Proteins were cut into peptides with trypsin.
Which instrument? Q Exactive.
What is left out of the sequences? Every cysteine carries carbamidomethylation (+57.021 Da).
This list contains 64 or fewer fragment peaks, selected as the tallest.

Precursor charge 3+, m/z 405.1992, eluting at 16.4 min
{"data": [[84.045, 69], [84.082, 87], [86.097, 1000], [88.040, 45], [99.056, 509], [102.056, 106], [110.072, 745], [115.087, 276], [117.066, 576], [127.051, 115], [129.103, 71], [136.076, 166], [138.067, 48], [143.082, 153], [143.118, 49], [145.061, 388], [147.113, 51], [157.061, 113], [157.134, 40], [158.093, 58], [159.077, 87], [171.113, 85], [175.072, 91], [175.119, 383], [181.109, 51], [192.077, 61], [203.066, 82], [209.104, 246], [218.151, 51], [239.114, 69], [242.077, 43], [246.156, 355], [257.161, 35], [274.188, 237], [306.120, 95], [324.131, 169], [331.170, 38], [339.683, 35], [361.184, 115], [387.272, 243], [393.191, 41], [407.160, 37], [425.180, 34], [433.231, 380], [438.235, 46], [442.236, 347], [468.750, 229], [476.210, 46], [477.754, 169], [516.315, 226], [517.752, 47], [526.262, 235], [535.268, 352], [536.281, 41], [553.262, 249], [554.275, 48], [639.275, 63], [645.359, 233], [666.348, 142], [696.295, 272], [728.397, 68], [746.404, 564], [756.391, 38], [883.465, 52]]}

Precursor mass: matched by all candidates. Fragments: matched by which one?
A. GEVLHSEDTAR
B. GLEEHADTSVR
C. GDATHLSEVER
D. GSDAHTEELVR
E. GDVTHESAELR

Result: D, GSDAHTEELVR. b and y ions with a match: 3 for A, 4 for B, 1 for C, 11 for D and 2 for E.

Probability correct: 99%
Labelled peaks:
84.045	E-H2O immonium
86.097	L/I immonium
88.040	D immonium
102.056	E immonium
110.072	H immonium
117.066	a2+
127.051	b2-H2O+
145.061	b2+
158.093	y1-NH3+
175.072	internal SD-CO
175.119	y1+
181.109	internal AH-CO
203.066	internal SD
209.104	internal AH
239.114	internal HT
242.077	b3-H2O+
257.161	y2-NH3+
274.188	y2+
324.131	internal DAH
387.272	y3+
425.180	internal DAHT
433.231	y7-H2O++
442.236	y7++
468.750	y8-H2O++
477.754	y8++
516.315	y4+
526.262	y9-H2O++
535.268	y9++
645.359	y5+
728.397	y6-H2O+
746.404	y6+
883.465	y7+